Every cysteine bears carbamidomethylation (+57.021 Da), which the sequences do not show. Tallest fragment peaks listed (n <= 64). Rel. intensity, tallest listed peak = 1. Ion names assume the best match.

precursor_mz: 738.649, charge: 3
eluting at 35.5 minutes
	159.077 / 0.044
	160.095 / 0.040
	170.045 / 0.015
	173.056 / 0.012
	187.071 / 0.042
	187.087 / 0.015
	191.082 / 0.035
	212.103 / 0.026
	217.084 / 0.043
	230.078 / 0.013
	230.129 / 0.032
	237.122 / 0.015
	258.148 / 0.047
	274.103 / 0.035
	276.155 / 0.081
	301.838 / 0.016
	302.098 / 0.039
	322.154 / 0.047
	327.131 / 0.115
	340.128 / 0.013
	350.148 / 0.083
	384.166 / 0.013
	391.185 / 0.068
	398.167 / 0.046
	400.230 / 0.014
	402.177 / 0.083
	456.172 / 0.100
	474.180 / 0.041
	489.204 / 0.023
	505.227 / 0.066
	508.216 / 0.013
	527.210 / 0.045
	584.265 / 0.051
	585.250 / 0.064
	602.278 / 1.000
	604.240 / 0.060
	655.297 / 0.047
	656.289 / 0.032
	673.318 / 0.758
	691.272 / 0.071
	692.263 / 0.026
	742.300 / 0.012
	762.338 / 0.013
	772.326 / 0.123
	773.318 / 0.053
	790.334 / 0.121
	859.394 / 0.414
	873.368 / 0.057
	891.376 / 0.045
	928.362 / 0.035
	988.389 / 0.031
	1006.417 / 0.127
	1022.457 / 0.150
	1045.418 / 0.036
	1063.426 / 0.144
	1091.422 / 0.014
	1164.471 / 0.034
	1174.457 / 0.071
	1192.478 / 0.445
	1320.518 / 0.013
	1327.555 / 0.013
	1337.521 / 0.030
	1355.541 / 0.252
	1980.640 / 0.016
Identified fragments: 187.087 y(3)-H2O++, 237.122 a(2), 258.148 y(2)-H2O, 274.103 int SDA, 276.155 y(2), 327.131 int PND, 340.128 int HSD, 384.166 b(3)-H2O, 391.185 y(3), 402.177 b(3), 456.172 int PNDE, 489.204 b(4), 505.227 y(4), 584.265 y(5)-H2O, 585.250 y(5)-NH3, 602.278 y(5), 604.240 b(5)
Best match: TYHSDAVTDSEYWGPNDEK
Confidence: 90%
Molecular formula: C96H132N24O37
Calculated monoisotopic mass: 2212.9185 Da
Cleavages seen: 7 of 18

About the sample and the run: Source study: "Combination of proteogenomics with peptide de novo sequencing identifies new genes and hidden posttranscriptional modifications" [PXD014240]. Sample organism: Sordaria macrospora. Sample conditions: strain: R19027 (wild type); genotype: wild type; genome: PRJNA391581; material: mycelium; time: 7 days; medium: BMM liquid medium; method: trypsin digestion, pH 8. The digest was prepared with trypsin.